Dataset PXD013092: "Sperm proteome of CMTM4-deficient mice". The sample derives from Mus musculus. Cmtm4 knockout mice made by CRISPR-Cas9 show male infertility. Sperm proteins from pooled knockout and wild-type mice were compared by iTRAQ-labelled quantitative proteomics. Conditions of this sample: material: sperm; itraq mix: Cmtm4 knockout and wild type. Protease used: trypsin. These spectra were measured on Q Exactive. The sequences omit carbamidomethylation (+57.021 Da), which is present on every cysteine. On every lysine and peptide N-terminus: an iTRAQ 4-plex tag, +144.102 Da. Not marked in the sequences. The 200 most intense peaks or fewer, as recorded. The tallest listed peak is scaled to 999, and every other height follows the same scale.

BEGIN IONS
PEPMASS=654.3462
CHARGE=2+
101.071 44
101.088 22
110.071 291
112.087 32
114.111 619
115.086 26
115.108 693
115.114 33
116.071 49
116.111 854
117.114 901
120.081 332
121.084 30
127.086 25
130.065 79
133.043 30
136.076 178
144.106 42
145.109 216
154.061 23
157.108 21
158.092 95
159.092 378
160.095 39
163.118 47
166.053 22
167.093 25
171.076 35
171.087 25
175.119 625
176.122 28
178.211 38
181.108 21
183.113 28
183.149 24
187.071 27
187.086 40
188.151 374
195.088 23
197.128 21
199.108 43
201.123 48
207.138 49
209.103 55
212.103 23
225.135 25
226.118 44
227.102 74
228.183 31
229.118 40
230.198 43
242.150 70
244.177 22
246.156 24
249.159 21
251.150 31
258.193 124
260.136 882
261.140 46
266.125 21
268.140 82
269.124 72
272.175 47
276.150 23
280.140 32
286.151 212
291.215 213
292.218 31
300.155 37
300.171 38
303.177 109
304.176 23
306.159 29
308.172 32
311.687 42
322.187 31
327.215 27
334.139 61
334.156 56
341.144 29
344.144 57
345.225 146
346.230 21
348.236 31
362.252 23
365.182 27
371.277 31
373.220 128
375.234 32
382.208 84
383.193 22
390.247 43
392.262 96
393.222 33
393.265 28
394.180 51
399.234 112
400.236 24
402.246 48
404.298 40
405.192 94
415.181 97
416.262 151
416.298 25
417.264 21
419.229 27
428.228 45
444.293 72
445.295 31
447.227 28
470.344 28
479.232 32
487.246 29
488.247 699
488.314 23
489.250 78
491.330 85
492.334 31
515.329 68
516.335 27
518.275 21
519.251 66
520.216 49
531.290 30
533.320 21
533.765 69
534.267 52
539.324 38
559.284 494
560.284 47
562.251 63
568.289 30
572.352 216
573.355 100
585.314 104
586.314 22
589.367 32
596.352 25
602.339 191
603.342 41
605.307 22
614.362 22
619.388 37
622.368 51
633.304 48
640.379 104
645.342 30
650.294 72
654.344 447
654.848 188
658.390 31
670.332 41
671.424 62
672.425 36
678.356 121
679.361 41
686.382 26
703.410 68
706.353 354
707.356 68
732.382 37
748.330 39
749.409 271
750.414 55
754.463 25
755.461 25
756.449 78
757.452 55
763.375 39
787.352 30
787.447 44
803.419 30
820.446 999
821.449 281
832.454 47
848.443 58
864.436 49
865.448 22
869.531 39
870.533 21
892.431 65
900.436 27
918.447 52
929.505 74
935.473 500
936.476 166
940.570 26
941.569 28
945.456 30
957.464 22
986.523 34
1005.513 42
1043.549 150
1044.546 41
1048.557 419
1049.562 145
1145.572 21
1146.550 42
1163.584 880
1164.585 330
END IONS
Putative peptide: DIDAFWLQR
P(correct): 0.99
PTMs: only the fixed ones | Chemical formula: C58[13C]3H90N15[15N]O16 | Theoretical neutral mass: 1306.6792 Da | Intensity explained: 64% | Bond coverage: 8 of 8 | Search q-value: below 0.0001 | Protein match: U5 small nuclear ribonucleoprotein 200 kDa helicase (Snrnp200, Q6P4T2) | Location: 262-270 | Neutral mass: 1306.678 Da
Fragment ions:
101.071	Imm-Q
112.087	Imm-R-NH3
114.111	tag reporter
115.108	tag reporter
115.114	tag reporter
116.111	tag reporter
117.114	tag reporter
120.081	Imm-F
121.084	Imm-F+i
145.109	tag ion
157.108	y1-H2O
158.092	y1-NH3
159.092	Imm-W
160.095	Imm-W+i
175.119	y1
176.122	y1+i
187.071	DA internal
201.123	ID-CO internal
229.118	ID internal
242.150	LQ internal
260.136	b1
261.140	b1+i
272.175	WL-CO internal
286.151	y2-NH3
300.155	IDA internal
300.171	WL internal
303.177	y2
306.159	FW-CO internal
334.139	DAF internal
334.156	FW internal
345.225	a2
346.230	a2+i
373.220	b2
399.234	y3-NH3
400.236	y3-NH3+i
405.192	AFW internal
416.262	y3
417.264	y3+i
428.228	WLQ internal
447.227	IDAF internal
488.247	b3
489.250	b3+i
518.275	AFWL internal
520.216	DAFW internal
531.290	a4
559.284	b4
560.284	b4+i
585.314	y4-NH3
586.314	y4-NH3+i
602.339	y4
603.342	y4+i
645.342	parent-H2O(2+)
654.344	parent(2+)
654.848	parent(2+)+i
678.356	a5
679.361	a5+i
706.353	b5
707.356	b5+i
732.382	y5-NH3
749.409	y5
750.414	y5+i
803.419	y6-NH3
820.446	y6
821.449	y6+i
864.436	a6
892.431	b6
918.447	y7-NH3
935.473	y7
936.476	y7+i
1005.513	b7
1048.557	y8
1049.562	y8+i